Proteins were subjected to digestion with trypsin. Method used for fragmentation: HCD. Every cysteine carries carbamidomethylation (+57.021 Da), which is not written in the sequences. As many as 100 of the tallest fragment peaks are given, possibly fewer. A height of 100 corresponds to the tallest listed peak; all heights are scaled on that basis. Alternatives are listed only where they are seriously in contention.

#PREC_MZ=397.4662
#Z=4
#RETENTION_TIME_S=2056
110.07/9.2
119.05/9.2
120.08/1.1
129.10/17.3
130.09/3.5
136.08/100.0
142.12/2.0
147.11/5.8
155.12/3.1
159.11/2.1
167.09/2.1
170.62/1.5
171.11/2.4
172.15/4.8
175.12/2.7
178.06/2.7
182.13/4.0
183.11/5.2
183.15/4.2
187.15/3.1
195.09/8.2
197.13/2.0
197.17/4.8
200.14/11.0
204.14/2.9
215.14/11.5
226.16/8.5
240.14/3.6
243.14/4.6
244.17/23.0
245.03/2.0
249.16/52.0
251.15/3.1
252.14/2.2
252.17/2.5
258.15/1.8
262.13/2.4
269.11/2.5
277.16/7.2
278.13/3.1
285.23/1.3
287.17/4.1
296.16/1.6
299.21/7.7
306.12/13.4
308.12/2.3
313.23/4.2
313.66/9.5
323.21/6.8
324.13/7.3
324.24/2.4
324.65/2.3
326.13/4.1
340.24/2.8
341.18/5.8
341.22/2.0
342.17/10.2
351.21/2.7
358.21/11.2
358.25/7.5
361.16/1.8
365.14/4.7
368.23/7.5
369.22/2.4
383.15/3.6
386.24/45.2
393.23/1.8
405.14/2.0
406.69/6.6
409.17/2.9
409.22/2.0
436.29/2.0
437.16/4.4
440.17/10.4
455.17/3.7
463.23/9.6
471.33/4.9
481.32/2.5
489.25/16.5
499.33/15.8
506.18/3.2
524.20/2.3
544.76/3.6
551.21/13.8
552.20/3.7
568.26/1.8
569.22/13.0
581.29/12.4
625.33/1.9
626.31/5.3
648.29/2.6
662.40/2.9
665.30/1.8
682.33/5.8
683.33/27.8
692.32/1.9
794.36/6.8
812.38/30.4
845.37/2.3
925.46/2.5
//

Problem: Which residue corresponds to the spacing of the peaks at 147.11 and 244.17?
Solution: Here the gap is 97.06, a match for proline (P) with its residue mass of 97.05.

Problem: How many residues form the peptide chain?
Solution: 14 amino acid residues.

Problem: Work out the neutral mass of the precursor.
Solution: 1585.836 Da = 4 × (m/z − 1.00728).

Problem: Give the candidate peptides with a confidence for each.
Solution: KASVLYIEGHMNPK - firm

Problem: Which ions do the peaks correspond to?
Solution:
147.11	y1
244.17	y2
358.21	y3
489.25	y4
626.31	y5
313.66	y5++
683.33	y6
342.17	y6++
812.38	y7
406.69	y7++
925.46	y8
463.23	y8++
544.76	y9++
200.14	b2
287.17	b3
386.24	b4
499.33	b5
129.10	y1-H2O
130.09	y1-NH3
226.16	y2-H2O
341.18	y3-NH3
794.36	y7-H2O
182.13	b2-H2O
183.11	b2-NH3
368.23	b4-H2O
369.22	b4-NH3
481.32	b5-H2O
172.15	a2
358.25	a4
471.33	a5
167.09	int(GH-CO)
195.09	int(GH)
215.14	int(IE-CO)
240.14	int(ASV-H2O)
243.14	int(IE)
249.16	int(LY-CO)
258.15	int(ASV)
269.11	int(HM)
277.16	int(LY)
306.12	int(EGH-H2O)
324.13	int(EGH)
326.13	int(GHM)
383.15	int(HMN)
440.17	int(GHMN)
455.17	int(EGHM)
110.07	imm H
136.08	imm Y

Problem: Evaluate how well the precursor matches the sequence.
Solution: The computed m/z is 397.4644; the error is therefore +4.4 ppm.

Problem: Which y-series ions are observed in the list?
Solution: y1, y2, y3, y4, y5, y6, y7, y8 and y9.

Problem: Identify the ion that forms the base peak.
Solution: m/z: 136.08 | Ion: imm Y | Description: the immonium ion of tyrosine

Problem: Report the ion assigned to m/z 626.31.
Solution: The peak at m/z 626.31 is the ion y5, which here means the last 5 residues (HMNPK), charge 1+.